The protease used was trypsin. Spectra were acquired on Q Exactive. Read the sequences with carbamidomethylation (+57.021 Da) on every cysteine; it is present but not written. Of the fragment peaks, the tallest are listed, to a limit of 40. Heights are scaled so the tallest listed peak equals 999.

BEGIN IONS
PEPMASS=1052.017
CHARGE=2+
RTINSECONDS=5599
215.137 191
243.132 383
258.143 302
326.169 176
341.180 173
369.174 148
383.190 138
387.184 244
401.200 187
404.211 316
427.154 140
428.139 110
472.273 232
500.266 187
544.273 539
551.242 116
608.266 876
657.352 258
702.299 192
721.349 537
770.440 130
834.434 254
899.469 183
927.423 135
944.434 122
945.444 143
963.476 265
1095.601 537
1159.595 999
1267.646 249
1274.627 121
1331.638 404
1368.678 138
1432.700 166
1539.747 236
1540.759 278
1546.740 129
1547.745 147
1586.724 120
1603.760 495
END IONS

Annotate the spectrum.
215.137 a2, 243.132 b2, 258.143 y2-H2O, 326.169 b3-H2O, 369.174 internal-GDPV, 383.190 b4-H2O, 387.184 y4-NH3, 401.200 b4, 404.211 y4, 472.273 a5, 500.266 b5, 544.273 y6-CH4SO, 551.242 y5, 608.266 y6, 657.352 y7-CH4SO, 721.349 y7, 770.440 y8-CH4SO, 834.434 y8, 944.434 b10, 945.444 b10 iso1, 963.476 y9, 1095.601 y11-CH4SO, 1159.595 y11, 1267.646 y13-CH4SO, 1274.627 y12, 1331.638 y13, 1432.700 y14, 1539.747 y16-CH4SO, 1540.759 y16-CH4SO iso1, 1546.740 y15, 1547.745 y15 iso1, 1586.724 y16-NH3, 1603.760 y16

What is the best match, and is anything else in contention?
1. IETGVGNTGDPVEIIGM(+15.99)GAEK 0.99